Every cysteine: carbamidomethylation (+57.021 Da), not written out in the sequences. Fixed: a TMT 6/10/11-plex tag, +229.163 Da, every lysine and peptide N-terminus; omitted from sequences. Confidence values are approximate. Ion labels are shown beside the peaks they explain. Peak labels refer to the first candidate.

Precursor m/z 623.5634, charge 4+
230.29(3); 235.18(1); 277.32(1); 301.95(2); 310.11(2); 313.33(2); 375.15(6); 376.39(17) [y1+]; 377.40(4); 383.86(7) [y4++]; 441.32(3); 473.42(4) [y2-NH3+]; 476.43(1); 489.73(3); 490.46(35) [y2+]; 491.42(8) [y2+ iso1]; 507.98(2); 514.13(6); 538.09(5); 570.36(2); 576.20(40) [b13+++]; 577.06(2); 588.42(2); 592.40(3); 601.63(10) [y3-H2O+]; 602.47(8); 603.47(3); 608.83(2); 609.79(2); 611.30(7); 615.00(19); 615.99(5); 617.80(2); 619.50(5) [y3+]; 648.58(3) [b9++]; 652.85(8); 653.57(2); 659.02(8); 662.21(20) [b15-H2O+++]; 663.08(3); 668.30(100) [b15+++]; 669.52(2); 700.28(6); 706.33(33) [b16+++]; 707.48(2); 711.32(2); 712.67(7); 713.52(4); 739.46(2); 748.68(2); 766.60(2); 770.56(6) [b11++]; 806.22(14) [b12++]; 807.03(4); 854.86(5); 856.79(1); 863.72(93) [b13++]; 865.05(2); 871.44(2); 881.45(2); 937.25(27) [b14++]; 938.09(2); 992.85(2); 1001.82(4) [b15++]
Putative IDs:
#1 FHEFHSPALEDADFENK: 99%
Mods: only the fixed ones | Chemical formula: C108[13C]8H165N25[15N]2O34 | Error: +0.9 ppm | Share of listed intensity explained: 72% | Bonds covered: 7 of 16 | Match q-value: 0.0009

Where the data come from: Taxonomy: Mus musculus. Sample conditions: strain: Diversity Outbred; material: heart; mixed in run: 10 mice of ages 6, 12 and 18 months, both sexes. Digest: trypsin. Tandem mass spectra were obtained on Orbitrap Fusion by means of CID fragmentation. Fragment m/z values are accurate only to about 0.5.